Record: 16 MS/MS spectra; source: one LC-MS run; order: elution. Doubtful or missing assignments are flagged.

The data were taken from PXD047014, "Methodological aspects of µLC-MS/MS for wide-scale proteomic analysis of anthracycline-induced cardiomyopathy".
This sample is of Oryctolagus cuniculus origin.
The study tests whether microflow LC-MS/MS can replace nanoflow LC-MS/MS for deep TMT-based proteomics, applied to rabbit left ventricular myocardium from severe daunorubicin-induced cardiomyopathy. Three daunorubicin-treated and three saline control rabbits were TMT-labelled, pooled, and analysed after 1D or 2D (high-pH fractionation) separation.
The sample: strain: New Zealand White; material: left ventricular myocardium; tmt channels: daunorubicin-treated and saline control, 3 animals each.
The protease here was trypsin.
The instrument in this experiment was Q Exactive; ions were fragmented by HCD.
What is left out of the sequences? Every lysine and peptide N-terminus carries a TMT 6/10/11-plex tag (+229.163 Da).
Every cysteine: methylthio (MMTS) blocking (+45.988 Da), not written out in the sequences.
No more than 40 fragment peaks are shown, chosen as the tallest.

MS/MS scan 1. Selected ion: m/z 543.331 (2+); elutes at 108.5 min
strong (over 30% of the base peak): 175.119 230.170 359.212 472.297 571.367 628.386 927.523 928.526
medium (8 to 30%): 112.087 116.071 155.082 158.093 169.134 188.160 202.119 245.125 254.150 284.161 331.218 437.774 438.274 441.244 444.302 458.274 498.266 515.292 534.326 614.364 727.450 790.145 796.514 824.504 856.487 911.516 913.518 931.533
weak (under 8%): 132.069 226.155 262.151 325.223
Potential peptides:
  ELVGPVSR (confidence 99%)
Identified fragments: 628.39 [b(4)], 175.12 [y(1)], 230.17 [intact tag], 472.30 [b(2)], 359.21 [b(1)], 571.37 [b(3)], 245.13 [y(2)-17], 727.45 [y(7)], 158.09 [y(1)-17], 515.29 [y(5)], 331.22 [a(1)], 534.33 [p-18(2+)], 498.27 [y(5)-17], 796.51 [a(6)], 155.08 [internal GP], 444.30 [a(2)], 614.36 [y(6)], 441.24 [y(4)-17], 112.09 [imm. R-17], 824.50 [b(6)], 254.15 [internal VGP], 458.27 [y(4)], 284.16 [internal PVS], 262.15 [y(2)]

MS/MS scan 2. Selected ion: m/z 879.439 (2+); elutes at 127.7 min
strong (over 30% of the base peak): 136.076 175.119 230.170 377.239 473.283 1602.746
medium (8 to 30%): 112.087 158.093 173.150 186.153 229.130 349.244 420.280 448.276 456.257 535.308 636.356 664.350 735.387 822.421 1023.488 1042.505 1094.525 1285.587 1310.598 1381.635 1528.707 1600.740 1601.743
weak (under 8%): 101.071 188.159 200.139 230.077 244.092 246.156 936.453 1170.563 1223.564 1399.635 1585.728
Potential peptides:
  FASEASGYQDNIAR (confidence 99%)
Identified fragments: 230.17 [intact tag], 473.28 [y(4)], 175.12 [y(1)], 377.24 [b(1)], 136.08 [imm. Y], 664.35 [b(4)], 349.24 [a(1)], 1381.64 [y(13)], 448.28 [b(2)], 1094.53 [y(10)], 1310.60 [y(12)], 735.39 [b(5)], 535.31 [b(3)], 229.13 [y(2)-17], 1285.59 [b(10)], 456.26 [y(4)-17], 822.42 [b(6)], 1042.51 [b(8)], 1023.49 [y(9)], 636.36 [a(4)], 158.09 [y(1)-17], 112.09 [imm. R-17], 420.28 [a(2)], 1223.56 [y(11)], 246.16 [y(2)], 936.45 [y(8)], 244.09 [internal QD], 1399.64 [b(11)], 101.07 [imm. Q], 230.08 [internal DN], 1170.56 [b(9)]

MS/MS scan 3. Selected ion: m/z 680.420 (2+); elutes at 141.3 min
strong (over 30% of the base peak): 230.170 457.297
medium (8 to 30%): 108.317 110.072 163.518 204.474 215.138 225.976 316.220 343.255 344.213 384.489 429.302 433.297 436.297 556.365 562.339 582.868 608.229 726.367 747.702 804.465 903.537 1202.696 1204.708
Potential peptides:
  NIVLEEGK (confidence 98%)
Identified fragments: 230.17 [intact tag], 457.30 [b(2)], 556.37 [b(3)], 344.21 [b(1)], 804.47 [y(5)], 433.30 [y(2)], 903.54 [y(6)], 429.30 [a(2)], 316.22 [a(1)], 562.34 [y(3)]

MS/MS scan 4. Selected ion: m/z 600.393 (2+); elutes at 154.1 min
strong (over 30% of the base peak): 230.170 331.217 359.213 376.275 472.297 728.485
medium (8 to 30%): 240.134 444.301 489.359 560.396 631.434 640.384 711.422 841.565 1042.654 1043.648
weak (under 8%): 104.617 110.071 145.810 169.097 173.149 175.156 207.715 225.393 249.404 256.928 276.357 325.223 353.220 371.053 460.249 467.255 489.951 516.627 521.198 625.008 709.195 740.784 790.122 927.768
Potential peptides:
  ELPAALK (confidence 99%)
Identified fragments: 359.21 [b(1)], 728.49 [y(5)], 230.17 [intact tag], 472.30 [b(2)], 376.28 [y(1)], 331.22 [a(1)], 444.30 [a(2)], 489.36 [y(2)], 631.43 [y(4)], 711.42 [b(5)], 640.38 [b(4)], 240.13 [internal PAA], 841.57 [y(6)], 560.40 [y(3)], 169.10 [internal PA], 353.22 [internal LPAA]

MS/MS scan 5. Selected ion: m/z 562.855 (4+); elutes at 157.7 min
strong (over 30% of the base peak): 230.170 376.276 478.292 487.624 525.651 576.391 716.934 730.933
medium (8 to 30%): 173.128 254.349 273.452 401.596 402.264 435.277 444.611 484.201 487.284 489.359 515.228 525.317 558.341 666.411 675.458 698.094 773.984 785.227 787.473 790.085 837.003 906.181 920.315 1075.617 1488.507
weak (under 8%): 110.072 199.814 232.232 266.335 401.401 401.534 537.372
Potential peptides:
  KKEEEELVSLK (confidence 99%)
Identified fragments: 576.39 [y(3)], 487.62 [b(6)(3+)], 730.93 [b(6)(2+)], 376.28 [y(1)], 230.17 [intact tag], 787.47 [b(7)(2+)], 401.60 [b(4)(3+)], 489.36 [y(2)], 675.46 [y(4)], 444.61 [b(5)(3+)], 525.32 [b(7)(3+)], 558.34 [b(8)(3+)], 666.41 [b(5)(2+)], 837.00 [b(8)(2+)], 537.37 [b(3)(2+)]

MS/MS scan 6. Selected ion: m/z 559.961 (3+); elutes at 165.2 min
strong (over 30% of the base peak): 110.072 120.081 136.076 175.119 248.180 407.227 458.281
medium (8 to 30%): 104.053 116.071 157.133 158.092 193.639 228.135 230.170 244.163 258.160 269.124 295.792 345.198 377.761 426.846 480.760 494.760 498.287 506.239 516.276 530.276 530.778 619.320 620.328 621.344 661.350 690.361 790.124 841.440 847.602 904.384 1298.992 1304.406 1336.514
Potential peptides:
  REYYFAIAMER (confidence 99%)
Identified fragments: 136.08 [imm. Y], 120.08 [imm. F], 175.12 [y(1)], 661.35 [b(3)-17], 506.24 [y(4)], 494.76 [b(5)(2+)], 230.17 [intact tag], 690.36 [y(6)], 530.78 [b(6)(2+)+i], 258.16 [b(2)(2+)], 104.05 [imm. M], 530.28 [b(6)(2+)], 498.29 [b(2)-17], 158.09 [y(1)-17], 193.64 [b(1)(2+)], 841.44 [b(4)], 619.32 [y(5)]

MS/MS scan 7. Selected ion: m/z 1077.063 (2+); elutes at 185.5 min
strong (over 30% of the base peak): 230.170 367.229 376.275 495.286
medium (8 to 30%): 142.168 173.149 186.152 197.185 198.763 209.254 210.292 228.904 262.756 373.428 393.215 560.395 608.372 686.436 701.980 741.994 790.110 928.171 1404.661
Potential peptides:
  HQIQSYTCEIDALK (confidence 90%)
Identified fragments: 230.17 [intact tag], 495.29 [b(2)], 376.28 [y(1)], 367.23 [b(1)], 560.40 [y(3)], 608.37 [b(3)]

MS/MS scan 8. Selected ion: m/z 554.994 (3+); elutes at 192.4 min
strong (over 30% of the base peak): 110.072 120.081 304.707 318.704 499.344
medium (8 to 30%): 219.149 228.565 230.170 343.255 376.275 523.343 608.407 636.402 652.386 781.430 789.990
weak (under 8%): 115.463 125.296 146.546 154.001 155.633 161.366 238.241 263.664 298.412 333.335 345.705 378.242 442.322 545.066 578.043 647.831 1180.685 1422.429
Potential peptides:
  LVGHFVEEFK (confidence 99%)
Identified fragments: 110.07 [imm. H], 120.08 [imm. F], 499.34 [b(3)], 318.70 [b(4)(2+)], 636.40 [b(4)], 230.17 [intact tag], 376.28 [y(1)], 652.39 [y(3)], 523.34 [y(2)], 608.41 [a(4)], 781.43 [y(4)], 343.26 [b(1)], 442.32 [b(2)]

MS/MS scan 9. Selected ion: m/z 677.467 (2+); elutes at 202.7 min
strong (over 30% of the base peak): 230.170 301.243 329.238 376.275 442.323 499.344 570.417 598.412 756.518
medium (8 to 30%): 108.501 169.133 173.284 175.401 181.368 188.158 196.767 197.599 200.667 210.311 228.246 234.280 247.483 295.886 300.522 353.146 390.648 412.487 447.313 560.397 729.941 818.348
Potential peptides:
  VLGVPVIAK (confidence 99%)
Identified fragments: 230.17 [intact tag], 756.52 [y(5)], 499.34 [b(3)], 598.41 [b(4)], 329.24 [b(1)], 376.28 [y(1)], 442.32 [b(2)], 570.42 [a(4)], 301.24 [a(1)], 447.31 [y(2)], 560.40 [y(3)]

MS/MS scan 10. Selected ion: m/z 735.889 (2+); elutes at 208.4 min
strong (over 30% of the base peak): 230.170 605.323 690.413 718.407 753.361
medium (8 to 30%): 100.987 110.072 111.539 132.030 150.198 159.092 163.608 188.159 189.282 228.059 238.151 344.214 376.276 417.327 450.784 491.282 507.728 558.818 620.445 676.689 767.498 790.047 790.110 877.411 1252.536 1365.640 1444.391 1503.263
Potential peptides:
  NFNLPMCK (confidence 98%)
Identified fragments: 230.17 [intact tag], 605.32 [b(3)], 753.36 [y(4)], 718.41 [b(4)], 690.41 [a(4)], 344.21 [b(1)], 376.28 [y(1)], 491.28 [b(2)]

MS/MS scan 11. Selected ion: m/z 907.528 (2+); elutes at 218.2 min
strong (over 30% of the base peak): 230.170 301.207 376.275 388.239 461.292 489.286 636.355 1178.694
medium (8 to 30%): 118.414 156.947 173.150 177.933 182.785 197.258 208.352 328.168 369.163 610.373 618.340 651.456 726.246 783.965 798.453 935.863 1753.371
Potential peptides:
  ASTFPGLLSTSFK (confidence 99%)
Identified fragments: 230.17 [intact tag], 376.28 [y(1)], 1178.69 [y(9)], 461.29 [a(3)], 301.21 [b(1)], 388.24 [b(2)], 636.36 [b(4)], 489.29 [b(3)], 798.45 [y(5)], 610.37 [y(3)], 618.34 [b(4)-18]

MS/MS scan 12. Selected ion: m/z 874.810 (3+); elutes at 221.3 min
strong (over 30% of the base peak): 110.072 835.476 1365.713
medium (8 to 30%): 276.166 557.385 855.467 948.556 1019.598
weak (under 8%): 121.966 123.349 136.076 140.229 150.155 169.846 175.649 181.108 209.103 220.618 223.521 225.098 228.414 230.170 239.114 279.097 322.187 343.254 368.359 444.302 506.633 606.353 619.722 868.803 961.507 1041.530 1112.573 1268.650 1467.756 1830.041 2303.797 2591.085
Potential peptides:
  LTLYDIAHTPGVAADLSHIETR (confidence 99%)
Identified fragments: 110.07 [imm. H], 835.48 [b(5)], 1365.71 [y(13)], 1019.60 [b(7)], 948.56 [b(6)], 855.47 [y(7)], 557.39 [b(3)], 276.17 [y(2)], 239.11 [internal HT], 230.17 [intact tag], 1268.65 [y(12)], 444.30 [b(2)], 1112.57 [y(10)], 279.10 [internal YD], 343.25 [b(1)], 136.08 [imm. Y], 1041.53 [y(9)], 225.10 [internal SH], 868.80 [p-18(3+)], 209.10 [internal AH], 181.11 [internal AH-28], 322.19 [internal IAH]

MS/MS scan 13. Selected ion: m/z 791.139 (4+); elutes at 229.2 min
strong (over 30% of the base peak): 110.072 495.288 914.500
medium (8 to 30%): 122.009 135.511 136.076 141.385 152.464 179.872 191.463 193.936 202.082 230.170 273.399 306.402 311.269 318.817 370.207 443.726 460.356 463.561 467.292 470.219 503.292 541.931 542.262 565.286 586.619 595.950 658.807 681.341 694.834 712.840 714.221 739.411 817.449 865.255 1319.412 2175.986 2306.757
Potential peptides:
  AGHPFM(ox)WNEHLGYVLTCPSNLGTGLR (confidence 90%)
Identified fragments: 495.29 [b(3)], 110.07 [imm. H], 914.50 [y(9)], 503.29 [y(5)], 817.45 [y(8)], 739.41 [b(5)], 136.08 [imm. Y], 370.21 [b(5)(2+)], 595.95 [b(13)(3+)], 467.29 [a(3)], 202.08 [internal SN], 443.73 [b(6)(2+)], 230.17 [intact tag]

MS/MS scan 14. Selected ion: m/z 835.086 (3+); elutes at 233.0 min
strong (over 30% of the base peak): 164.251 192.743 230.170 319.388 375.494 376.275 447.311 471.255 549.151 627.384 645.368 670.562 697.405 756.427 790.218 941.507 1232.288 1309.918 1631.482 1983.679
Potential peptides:
  HFIEQGINVCLCQSYAK (confidence 90%)
Identified fragments: 471.26 [b(6)(2+)], 230.17 [intact tag], 627.38 [b(3)], 941.51 [b(6)], 447.31 [y(2)], 376.28 [y(1)], 756.43 [b(4)], 697.41 [y(4)]

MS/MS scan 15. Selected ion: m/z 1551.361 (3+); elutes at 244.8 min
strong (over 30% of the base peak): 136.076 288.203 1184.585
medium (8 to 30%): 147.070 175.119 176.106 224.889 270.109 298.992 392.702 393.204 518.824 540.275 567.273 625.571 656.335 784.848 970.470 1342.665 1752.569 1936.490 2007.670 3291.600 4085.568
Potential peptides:
  TMGHQWYWSYEYTDYEDLNFDSYMIPTSDLNPGDLR (confidence 60%)
  something unlisted (confidence 40%)
Identified fragments: 288.20 [y(2)], 1184.59 [y(11)], 136.08 [imm. Y], 175.12 [y(1)], 567.27 [b(7)(2+)], 392.70 [b(5)(2+)], 656.34 [b(4)], 540.28 [y(5)-17], 970.47 [b(6)], 270.11 [internal PGD]

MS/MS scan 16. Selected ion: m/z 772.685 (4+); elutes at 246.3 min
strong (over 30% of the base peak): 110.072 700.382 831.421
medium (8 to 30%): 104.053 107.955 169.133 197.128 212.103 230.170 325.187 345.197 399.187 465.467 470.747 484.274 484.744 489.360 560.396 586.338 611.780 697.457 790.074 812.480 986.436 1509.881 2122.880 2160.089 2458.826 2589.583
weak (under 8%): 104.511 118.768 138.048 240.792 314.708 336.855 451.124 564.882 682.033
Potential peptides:
  DIQNMHVPVSDLPNLLFLDHALK (confidence 90%)
Identified fragments: 110.07 [imm. H], 700.38 [b(4)], 831.42 [b(5)], 484.74 [b(6)(2+)], 560.40 [y(3)], 399.19 [internal PVSD], 169.13 [internal VP-28], 697.46 [y(4)], 197.13 [internal VP], 325.19 [internal LPN], 812.48 [y(5)], 586.34 [b(3)], 104.05 [imm. M], 212.10 [internal PN], 489.36 [y(2)], 345.20 [b(1)], 230.17 [intact tag]